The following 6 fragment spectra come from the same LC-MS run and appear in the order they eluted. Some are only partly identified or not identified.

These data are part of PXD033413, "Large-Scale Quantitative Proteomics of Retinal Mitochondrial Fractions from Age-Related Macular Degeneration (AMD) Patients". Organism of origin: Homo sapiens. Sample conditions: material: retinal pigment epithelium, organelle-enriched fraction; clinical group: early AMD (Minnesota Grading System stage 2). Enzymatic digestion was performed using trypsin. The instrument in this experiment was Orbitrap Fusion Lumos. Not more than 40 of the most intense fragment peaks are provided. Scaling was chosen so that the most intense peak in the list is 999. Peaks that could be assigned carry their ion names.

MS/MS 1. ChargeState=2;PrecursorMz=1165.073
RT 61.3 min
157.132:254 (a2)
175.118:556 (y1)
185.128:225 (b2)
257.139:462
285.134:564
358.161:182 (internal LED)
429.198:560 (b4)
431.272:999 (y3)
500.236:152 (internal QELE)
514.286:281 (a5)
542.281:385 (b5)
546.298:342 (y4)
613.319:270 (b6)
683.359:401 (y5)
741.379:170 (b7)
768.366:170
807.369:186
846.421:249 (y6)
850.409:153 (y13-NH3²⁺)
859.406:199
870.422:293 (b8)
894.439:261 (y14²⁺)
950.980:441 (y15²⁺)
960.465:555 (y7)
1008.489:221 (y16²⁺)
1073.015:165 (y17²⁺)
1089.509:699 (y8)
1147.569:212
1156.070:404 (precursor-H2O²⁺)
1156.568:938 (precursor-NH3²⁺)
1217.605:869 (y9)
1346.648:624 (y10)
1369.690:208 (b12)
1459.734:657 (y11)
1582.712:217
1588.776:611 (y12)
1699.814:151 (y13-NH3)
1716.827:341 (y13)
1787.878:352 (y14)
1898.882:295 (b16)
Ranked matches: {"ALEDLAQELEKENYHDQKR": "high, 99%"}
Organism: Homo sapiens

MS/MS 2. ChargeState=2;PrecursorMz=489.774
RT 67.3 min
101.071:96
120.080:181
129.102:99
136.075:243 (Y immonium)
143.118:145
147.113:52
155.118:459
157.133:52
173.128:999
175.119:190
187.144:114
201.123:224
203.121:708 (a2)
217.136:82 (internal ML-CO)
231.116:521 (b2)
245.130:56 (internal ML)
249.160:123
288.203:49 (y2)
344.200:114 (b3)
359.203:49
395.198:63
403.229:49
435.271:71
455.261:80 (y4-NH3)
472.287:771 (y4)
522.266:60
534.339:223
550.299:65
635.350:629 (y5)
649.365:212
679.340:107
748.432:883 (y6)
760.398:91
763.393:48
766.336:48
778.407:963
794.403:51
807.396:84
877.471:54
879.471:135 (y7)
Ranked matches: {"VMLYPSRI": "high, 99%"}
Organism: Homo sapiens

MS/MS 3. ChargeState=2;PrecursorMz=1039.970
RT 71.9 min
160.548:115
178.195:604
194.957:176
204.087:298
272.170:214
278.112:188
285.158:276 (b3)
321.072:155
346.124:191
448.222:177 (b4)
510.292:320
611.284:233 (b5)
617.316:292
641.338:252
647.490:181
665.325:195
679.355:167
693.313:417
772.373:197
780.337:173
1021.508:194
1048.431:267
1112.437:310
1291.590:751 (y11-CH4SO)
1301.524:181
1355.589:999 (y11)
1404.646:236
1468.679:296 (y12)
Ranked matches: {"GLNYYLPM(+15.99)VEEDEHEPK": "fairly high, 90%"}
Organism: Homo sapiens

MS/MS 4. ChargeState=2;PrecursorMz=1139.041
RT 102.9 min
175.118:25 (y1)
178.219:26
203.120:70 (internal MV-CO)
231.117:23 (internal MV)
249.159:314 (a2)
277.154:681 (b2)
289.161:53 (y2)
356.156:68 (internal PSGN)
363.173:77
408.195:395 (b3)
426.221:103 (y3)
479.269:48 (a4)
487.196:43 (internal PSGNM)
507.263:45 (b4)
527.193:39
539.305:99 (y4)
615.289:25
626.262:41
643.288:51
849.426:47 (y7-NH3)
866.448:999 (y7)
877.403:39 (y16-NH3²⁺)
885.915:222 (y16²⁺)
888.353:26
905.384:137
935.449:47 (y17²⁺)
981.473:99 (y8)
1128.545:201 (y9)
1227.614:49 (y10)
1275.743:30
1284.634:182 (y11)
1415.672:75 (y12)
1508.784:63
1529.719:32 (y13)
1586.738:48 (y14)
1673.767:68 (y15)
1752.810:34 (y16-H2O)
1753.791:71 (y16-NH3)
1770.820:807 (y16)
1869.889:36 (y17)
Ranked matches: {"YIMVPSGNMGVFDPTEIHNR": "high, 99%"}
Organism: Homo sapiens

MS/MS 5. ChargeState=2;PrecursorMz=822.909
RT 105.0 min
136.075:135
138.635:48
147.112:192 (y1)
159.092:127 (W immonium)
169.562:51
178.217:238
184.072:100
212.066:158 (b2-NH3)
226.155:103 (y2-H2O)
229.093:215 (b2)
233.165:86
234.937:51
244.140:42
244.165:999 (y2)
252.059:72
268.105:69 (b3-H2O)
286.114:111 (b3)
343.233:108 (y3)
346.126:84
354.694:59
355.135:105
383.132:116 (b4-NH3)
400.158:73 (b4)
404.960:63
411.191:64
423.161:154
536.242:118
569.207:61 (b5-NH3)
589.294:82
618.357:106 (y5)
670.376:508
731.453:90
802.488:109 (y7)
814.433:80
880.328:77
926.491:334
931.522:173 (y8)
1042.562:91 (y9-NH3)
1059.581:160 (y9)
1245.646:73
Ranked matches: {"NNGNWQEALQFVPK": "high, 99%"}
Organism: Homo sapiens

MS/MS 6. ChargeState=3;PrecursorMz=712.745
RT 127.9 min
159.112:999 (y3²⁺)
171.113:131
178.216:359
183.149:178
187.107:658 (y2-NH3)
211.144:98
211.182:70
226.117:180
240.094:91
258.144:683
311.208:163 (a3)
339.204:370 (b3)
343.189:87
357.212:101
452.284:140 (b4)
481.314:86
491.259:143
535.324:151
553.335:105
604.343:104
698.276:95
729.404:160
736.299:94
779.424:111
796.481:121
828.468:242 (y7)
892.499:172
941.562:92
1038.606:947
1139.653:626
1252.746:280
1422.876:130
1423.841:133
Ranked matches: {"QLPILAVKC(+57.02)TLADIWPLGK": "low, 60%"}